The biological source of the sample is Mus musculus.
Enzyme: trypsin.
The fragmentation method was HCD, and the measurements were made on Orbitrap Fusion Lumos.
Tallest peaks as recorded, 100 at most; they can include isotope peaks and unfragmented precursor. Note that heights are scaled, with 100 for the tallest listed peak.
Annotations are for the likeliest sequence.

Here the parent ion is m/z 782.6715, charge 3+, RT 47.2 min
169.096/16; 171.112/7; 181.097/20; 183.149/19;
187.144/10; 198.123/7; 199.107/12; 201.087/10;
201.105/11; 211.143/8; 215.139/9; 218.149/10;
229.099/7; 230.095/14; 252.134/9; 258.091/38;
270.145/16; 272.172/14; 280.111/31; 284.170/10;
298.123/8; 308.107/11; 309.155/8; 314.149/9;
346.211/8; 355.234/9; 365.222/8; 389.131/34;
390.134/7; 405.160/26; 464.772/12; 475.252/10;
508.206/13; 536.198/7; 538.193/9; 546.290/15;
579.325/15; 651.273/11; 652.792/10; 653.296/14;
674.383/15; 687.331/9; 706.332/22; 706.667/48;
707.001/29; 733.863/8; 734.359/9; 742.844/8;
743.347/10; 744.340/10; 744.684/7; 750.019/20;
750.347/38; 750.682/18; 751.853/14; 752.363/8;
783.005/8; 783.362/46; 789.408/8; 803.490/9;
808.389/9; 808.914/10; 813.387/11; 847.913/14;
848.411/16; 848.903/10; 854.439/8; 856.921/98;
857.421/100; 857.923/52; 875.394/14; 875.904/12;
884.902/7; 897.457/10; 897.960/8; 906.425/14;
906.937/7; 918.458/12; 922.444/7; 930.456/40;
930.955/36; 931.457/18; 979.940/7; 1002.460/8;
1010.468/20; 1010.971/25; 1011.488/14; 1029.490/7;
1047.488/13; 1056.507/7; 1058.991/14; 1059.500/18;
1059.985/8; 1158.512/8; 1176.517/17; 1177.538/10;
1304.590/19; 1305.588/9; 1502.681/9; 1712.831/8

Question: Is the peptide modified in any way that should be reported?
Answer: Yes, the peptide bears carbamidomethylation on C3 and phosphorylation on S8.

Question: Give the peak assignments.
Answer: y2 +AK = 218.149, y3 +Q = 346.211, y4 +E = 475.252, y5 +A = 546.290, y6 +K = 674.383, y7 +D = 789.408, y8 +E = 918.458, y9 +E = 1047.488, y10 +E = 1176.517, y16+++ = 653.296, b2 +MP = 229.099, b3 +C[Carbamidomethyl] = 389.131, b4 +F = 536.198, b7 +PIE = 875.394, y9-H2O = 1029.490, y10-H2O = 1158.512, y12-H3PO4++ = 687.331, y13-H3PO4 = 1502.681, y13-H3PO4++ = 751.853, y14-H3PO4++ = 808.389, y15-H3PO4 = 1712.831, y15-H3PO4++ = 856.921, y16-H3PO4++ = 930.456, y17-H3PO4++ = 1010.468, y18-H3PO4++ = 1058.991, a2 = 201.105, a4 = 508.206, precursor-H3PO4+++ = 750.019, internal-PC[Carbamidomethyl]F = 405.160, internal-PC[Carbamidomethyl]FPIE = 744.340, b3 iso1 = 390.134, precursor-H3PO4+++ iso1 = 750.347, precursor-H3PO4+++ iso2 = 750.682, y15-H3PO4++ iso1 = 857.421, y15-H3PO4++ iso2 = 857.923, y16-H3PO4++ iso1 = 930.955, y16-H3PO4++ iso2 = 931.457, y17-H3PO4++ iso1 = 1010.971, y18-H3PO4++ iso1 = 1059.500

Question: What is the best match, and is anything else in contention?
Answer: MPC[Carbamidomethyl]FPIES[Phospho]KEEEDKAEQAK (confidence 99%)